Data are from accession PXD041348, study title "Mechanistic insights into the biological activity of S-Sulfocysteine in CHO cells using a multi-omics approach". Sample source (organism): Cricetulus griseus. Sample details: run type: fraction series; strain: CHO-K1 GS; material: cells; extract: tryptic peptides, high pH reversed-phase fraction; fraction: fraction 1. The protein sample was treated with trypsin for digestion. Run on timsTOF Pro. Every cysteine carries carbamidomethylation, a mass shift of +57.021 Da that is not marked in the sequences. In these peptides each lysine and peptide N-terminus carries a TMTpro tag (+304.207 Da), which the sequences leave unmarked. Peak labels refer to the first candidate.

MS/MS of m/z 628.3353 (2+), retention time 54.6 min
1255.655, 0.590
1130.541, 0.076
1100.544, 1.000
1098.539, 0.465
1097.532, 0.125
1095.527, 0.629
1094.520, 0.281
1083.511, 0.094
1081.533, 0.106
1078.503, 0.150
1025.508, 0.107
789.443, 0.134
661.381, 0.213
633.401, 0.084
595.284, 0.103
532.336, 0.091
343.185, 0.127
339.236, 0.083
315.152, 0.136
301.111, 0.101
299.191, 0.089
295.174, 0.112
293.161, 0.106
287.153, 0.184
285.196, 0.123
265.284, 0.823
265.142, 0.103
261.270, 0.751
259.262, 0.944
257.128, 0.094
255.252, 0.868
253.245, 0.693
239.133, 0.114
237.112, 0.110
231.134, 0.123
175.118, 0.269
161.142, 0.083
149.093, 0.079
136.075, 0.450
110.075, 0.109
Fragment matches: {"y1": 175.118, "y4": 595.284, "b2": 532.336, "b3": 661.381, "b4": 789.443, "b6": 1081.533, "a3": 633.401, "prec": 1255.655, "imm. Y": 136.075}
Peptide matches:
1. LNEQYER, 90%
Mods: only the fixed ones
Matched intensity: 19%
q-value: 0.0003
Order not shown by the fragments: L1-N2, Y5-E6